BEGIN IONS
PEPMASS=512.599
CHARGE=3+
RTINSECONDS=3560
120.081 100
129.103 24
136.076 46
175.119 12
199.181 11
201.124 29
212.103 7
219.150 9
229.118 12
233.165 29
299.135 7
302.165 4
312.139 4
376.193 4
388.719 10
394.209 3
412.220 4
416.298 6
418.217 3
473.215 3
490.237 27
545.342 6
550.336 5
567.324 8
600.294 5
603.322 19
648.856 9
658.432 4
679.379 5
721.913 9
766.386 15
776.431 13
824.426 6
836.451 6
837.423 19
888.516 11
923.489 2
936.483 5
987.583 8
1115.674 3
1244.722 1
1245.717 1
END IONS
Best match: TSPNSLVAYINNSR - confident, 99%
Protein: Zinc finger protein GLI2 (Gli2, Q0VGT2) | Position in protein: 247-260 | Order not fixed by the main ion series: T1-L6, N12-S13
Fragment ions:
136.076,imm. Y
175.119,y1+
299.135,internal SPN
302.165,y5++
376.193,y3+
412.220,internal PNSL
473.215,y4-NH3+
490.237,y4+
600.294,b6+
603.322,y5+
766.386,y6+
837.423,y7+
936.483,y8+
Likely co-fragmented peptide: FLIDNPTEKVTEIELRK [z=4] - y3+ 416.298, y4+ 545.342, y7+ 888.516, y8+ 987.583, y9+ 1115.674, y10+ 1244.722

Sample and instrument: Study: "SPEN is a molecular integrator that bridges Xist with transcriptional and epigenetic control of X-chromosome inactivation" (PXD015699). The sample material stems from Mus musculus. Sample conditions: material: nuclear extract; extract: GFP-trap immunoprecipitate. Proteolysis: trypsin. These are HCD spectra acquired on Q Exactive HF-X.